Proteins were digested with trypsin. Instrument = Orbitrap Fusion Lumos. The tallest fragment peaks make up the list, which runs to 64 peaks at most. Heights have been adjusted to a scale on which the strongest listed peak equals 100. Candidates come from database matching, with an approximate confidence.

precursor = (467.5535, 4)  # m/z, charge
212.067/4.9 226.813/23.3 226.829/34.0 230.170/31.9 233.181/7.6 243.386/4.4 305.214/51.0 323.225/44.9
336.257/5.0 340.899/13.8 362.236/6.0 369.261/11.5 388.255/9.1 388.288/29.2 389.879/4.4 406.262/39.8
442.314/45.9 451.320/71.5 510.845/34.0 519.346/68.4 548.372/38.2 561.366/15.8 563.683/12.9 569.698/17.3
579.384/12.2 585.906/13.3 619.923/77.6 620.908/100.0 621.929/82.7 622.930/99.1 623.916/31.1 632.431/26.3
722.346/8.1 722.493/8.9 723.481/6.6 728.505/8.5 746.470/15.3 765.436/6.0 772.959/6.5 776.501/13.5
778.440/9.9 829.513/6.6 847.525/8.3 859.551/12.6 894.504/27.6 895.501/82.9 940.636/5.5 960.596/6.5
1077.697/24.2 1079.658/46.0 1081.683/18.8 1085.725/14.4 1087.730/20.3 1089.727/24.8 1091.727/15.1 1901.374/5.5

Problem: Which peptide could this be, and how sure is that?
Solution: (+304.21)-TLINTHK(+304.21)K(+304.21) (near certain, 99%)

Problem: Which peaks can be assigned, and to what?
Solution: 305.214 [tag ion], 340.899 [y3³⁺], 406.262 [b1], 442.314 [y2²⁺], 451.320 [y1], 510.845 [y3²⁺], 519.346 [b2], 561.366 [y4²⁺], 632.431 [b3], 746.470 [b4], 829.513 [b5-H2O], 847.525 [b5]

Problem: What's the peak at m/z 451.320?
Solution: Peak m/z 451.320 -> y1: the last residue (K), charge 1+.

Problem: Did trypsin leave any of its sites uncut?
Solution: Missed sites: 1, after K7.

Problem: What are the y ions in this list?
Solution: y1, y2, y3 and y4.